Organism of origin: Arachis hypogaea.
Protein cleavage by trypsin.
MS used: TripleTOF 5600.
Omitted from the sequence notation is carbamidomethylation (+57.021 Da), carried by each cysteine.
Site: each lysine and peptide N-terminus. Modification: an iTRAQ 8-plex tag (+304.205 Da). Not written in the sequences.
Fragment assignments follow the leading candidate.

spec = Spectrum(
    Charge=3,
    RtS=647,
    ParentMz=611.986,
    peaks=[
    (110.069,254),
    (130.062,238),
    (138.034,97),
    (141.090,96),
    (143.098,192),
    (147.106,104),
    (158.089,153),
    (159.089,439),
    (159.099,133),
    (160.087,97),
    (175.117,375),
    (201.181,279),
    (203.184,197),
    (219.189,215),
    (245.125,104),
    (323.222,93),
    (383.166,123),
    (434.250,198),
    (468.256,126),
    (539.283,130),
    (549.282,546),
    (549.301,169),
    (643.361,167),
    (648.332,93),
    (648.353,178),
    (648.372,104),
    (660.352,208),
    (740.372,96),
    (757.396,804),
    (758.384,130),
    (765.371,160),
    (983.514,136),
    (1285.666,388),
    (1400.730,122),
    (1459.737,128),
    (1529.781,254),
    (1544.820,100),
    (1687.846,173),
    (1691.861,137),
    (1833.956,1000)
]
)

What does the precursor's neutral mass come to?
Evaluating 3 × (m/z − 1.00728) gives 1832.936 Da.

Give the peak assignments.
y1 = 175.117 | y8 = 660.352 | y9 = 757.396 | y13 = 1285.666 | y14 = 1400.730 | b1 = 434.250 | b2 = 549.282 | b3 = 648.353 | b6²⁺ = 539.283 | b12 = 1459.737 | y2-NH3 = 245.125 | y9-NH3 = 740.372 | y11-NH3 = 983.514 | prec = 1833.956 | PGGGGG internal = 383.166 | immonium W = 159.089

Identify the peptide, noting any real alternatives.
EDVWSRPGGGGGISR 0.99